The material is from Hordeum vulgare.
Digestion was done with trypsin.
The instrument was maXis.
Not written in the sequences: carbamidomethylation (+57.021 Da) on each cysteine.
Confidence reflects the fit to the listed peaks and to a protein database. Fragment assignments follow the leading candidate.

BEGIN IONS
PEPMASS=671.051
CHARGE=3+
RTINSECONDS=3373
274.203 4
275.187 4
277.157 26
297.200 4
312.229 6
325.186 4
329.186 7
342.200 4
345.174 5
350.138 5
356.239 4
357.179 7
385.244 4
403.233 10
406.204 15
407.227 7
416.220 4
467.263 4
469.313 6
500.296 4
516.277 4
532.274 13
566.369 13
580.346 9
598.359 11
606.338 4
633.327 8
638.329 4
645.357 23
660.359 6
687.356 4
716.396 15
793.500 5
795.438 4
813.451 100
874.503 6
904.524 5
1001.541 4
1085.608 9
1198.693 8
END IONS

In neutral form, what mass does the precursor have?
From (m/z − 1.00728) × 3 we get 2010.131 Da.

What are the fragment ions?
y3 +EVR	403.233
y4 +E	532.274
y5 +L	645.357
y6 +A	716.396
y7 +P	813.451
y7^2+	407.227
b2 +LY	277.157
b3 +E	406.204
b6 +GGI	633.327
b8 +KL	874.503
b10 +PN	1085.608
b11 +I	1198.693
y7-H2O	795.438
internal LPN	325.186
internal YEG	350.138
internal EGGI	357.179

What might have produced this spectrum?
#1 LYEGGIKLPNIPALEEVR - 0.99

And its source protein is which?
Lipoxygenase (LoxC, Q42847), residues 306 to 323; the same sequence is also encoded elsewhere (other genes: 1).

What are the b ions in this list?
b2, b3, b6, b8, b10 and b11.

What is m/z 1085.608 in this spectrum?
The ion b10 accounts for m/z 1085.608: the first 10 residues (LYEGGIKLPN), charge 1+.

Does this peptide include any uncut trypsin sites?
Cleavage was missed after K7, for a total of 1.